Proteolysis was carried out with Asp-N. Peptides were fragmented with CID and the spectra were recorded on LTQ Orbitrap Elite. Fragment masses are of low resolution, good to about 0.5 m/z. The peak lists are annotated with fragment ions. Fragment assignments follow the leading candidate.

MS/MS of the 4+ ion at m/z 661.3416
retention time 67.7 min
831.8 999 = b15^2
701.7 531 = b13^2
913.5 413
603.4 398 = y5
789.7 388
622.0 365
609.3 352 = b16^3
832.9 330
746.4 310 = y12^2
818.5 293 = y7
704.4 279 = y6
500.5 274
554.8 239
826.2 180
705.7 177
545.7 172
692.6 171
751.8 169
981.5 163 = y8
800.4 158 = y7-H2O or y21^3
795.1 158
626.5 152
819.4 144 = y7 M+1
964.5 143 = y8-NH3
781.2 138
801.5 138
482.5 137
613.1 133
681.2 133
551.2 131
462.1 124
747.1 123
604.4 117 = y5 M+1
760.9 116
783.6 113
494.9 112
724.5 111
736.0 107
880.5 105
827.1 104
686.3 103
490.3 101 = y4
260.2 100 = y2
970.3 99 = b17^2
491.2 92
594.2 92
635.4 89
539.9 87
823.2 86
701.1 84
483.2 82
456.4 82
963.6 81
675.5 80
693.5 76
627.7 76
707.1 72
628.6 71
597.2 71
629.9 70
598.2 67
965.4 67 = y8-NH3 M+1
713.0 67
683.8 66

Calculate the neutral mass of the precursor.
2641.337 Da, where the mass equals 4 times (m/z − 1.00728).

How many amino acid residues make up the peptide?
Its length is 23 residues.

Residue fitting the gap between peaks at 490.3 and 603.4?
A difference of 113.1 is observed; it matches leucine or isoleucine (L/I), residue mass 113.1.

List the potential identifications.
DKKGPAAIQKNYSPYYNTIDDLK 0.99

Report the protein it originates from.
Keratin, type I cytoskeletal 9 (KRT9, P35527, Homo sapiens), residues 190 to 212.

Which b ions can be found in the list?
b13, b15, b16 and b17.